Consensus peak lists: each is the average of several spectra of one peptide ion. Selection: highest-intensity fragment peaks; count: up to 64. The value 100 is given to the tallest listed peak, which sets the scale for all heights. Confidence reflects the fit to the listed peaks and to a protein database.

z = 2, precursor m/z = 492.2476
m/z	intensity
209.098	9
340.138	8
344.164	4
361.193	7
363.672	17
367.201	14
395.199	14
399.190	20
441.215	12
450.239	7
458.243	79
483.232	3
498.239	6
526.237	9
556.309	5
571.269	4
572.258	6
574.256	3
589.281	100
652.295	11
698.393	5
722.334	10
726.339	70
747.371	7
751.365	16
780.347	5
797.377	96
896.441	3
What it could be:
#1 SVAHMPWR, probability 99%
Chemical formula: C44H66N14O10S
Calculated mass: 982.4807 Da
Backbone bonds with an ion: 6 of 7
Order taken from the database: W7-R8
Labelled peaks: 209.098 int AH; 340.138 int AHM; 344.164 y2-NH3; 361.193 y2; 363.672 y5(2+); 367.201 a4; 395.199 b4; 399.190 y6(2+); 441.215 y3-NH3; 458.243 y3; 483.232 precursor-H2O(2+); 498.239 a5; 526.237 b5; 571.269 y4-H2O; 572.258 y4-NH3; 589.281 y4; 726.339 y5; 780.347 y6-NH3; 797.377 y6; 896.441 y7

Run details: Material from Zea mays was analysed. The method of fragmentation was CID.